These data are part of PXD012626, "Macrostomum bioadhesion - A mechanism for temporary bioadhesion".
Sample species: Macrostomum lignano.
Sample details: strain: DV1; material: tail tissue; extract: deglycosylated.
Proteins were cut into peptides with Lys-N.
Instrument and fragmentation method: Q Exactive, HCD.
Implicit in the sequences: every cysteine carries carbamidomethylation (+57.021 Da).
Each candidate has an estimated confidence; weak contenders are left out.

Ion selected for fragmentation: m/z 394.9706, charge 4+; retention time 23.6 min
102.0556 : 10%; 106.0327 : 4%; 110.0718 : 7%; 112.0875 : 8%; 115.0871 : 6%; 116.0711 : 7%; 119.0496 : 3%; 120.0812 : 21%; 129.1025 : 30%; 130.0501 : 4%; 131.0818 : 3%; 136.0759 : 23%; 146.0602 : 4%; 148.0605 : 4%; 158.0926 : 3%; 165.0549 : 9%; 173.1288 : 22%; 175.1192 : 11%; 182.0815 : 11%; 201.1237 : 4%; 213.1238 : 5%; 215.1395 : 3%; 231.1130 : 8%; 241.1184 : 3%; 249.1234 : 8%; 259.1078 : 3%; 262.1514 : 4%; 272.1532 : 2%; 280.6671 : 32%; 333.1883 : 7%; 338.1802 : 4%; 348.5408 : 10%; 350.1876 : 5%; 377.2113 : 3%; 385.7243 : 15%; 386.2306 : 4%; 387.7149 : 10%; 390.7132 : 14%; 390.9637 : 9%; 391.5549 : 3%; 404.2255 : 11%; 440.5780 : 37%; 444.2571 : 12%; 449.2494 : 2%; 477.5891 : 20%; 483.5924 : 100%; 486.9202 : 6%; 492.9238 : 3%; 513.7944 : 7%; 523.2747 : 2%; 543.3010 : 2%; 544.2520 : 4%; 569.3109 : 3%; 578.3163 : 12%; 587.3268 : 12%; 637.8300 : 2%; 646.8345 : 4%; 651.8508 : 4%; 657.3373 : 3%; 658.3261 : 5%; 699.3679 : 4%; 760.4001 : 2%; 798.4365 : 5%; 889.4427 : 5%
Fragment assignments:
175.1192 y1
262.1514 y2
333.1883 y3
404.2255 y4
280.6671 y5^2
338.1802 y6^2
387.7149 y7^2
444.2571 y8^2
348.5408 y9^3
391.5549 y10^3
440.5780 y11^3
483.5924 y12^3
587.3268 b9^2
158.0926 y1-NH3
543.3010 y5-NH3
272.1532 y5-NH3^2
657.3373 y6-H2O
658.3261 y6-NH3
513.7944 y9-NH3^2
651.8508 y11-NH3^2
241.1184 b2-NH3
578.3163 b9-H2O^2
390.7132 p-NH3^4
102.0556 immonium E
112.0875 immonium R-NH3
120.0812 immonium F
390.9637 p-NH3^4 M+1
Candidates:
* KEFERLVDRAASR (0.99)
PTMs: none
Elemental formula: C67H113N23O21
Monoisotopic mass: 1575.8481 Da
Precursor mass error: +3.3 ppm
Cleavages seen: 12 of 12
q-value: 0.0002
Order not fixed by the main ion series: none